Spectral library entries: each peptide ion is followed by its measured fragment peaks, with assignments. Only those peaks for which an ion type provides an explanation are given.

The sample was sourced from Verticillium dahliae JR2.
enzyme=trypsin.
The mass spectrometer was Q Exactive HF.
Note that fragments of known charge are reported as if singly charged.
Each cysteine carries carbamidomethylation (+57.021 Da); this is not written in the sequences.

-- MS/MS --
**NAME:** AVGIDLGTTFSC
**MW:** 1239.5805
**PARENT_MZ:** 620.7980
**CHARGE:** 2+
# peak_mz|intensity|label
86.097|50|imm. L/I
120.081|60|imm. F
133.043|19|imm. C(cam)
143.118|44|a2
159.077|2|int(GT)
171.112|25|b2
179.049|100|y1
201.123|5|int(ID-CO)
228.134|18|b3
229.118|5|int(ID)
235.108|2|int(FS)
248.070|9|y2-H2O
249.124|4|int(TF)
266.081|75|y2
286.140|8|int(GID)
395.137|3|y3-H2O
413.149|3|y3
456.244|8|b5
P(correct): 0.99